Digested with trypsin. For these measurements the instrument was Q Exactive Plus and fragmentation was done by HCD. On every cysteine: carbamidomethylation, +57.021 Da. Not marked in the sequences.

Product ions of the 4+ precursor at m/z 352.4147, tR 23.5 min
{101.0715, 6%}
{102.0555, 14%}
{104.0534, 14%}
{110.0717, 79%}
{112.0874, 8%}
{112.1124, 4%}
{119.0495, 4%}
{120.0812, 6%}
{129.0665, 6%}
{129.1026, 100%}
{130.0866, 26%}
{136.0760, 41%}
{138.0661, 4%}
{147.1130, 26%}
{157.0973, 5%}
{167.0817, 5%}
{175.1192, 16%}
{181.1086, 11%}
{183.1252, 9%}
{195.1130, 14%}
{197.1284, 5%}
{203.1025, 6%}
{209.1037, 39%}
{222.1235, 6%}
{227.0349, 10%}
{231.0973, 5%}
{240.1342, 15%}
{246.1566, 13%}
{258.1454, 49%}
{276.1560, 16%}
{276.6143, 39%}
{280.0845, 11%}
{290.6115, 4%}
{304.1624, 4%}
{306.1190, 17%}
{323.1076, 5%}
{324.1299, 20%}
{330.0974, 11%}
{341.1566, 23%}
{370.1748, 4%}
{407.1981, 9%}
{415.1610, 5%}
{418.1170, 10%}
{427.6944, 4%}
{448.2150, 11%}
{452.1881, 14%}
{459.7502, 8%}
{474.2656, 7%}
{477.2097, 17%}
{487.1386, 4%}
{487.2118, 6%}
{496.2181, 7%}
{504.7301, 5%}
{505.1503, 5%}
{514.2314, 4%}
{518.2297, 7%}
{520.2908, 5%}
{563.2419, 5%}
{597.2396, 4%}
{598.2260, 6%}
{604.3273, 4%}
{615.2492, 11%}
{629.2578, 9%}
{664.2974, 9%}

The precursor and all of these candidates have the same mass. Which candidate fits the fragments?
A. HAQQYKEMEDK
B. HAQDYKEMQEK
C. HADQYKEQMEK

HADQYKEQMEK, candidate C. Tally of matched b and y ions: 2 for A, 6 for B and 8 for C.

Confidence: 0.99
What each peak is: 101.0715 (imm. Q); 102.0555 (imm. E); 104.0534 (imm. M); 110.0717 (imm. H); 129.1026 (y1-H2O+); 130.0866 (y1-NH3+); 136.0760 (imm. Y); 147.1130 (y1+); 181.1086 (a2+); 209.1037 (b2+); 258.1454 (y2-H2O+); 276.1560 (y2+); 306.1190 (b3-H2O+); 324.1299 (b3+); 407.1981 (y3+); 427.6944 (b7-H2O++); 452.1881 (b4+); 518.2297 (y4-NH3+); 597.2396 (b5-H2O+); 598.2260 (b5-NH3+); 615.2492 (b5+); 664.2974 (y5+)